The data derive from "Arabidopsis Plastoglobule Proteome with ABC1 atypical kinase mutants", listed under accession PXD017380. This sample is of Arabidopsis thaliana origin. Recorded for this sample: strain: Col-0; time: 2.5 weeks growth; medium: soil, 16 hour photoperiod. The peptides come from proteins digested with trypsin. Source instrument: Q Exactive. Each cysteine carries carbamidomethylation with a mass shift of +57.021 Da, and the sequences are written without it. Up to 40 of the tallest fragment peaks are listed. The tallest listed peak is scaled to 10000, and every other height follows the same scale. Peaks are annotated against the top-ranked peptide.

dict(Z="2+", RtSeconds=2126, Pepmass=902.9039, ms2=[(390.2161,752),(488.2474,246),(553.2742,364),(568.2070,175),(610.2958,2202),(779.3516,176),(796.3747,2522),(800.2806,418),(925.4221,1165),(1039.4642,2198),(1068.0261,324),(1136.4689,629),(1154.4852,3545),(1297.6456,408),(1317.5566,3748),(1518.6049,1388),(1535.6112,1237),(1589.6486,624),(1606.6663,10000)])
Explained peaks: y3 +SQR at 390.22, y4 +Y at 553.27, y5 +G at 610.30, y6 +W at 796.37, y7 +E at 925.42, y8 +N at 1039.46, y9 +D at 1154.49, y10 +Y at 1317.56, y11 +W(diox) at 1535.61, y12 +A at 1606.67, b4 at 488.25, y6-NH3 at 779.35, y9-H2O at 1136.47, y11-NH3 at 1518.60, y12-NH3 at 1589.65, int. AW(diox)YD at 568.21
Interpretation: VVAW(diox)YDNEWGYSQR
Match confidence: 90%
Alternative assignments: nothing close
PTMs: dioxidation on W4
Elemental formula: C82H109N21O26
Cleavages seen: 10 of 13
Measured neutral mass: 1803.793 Da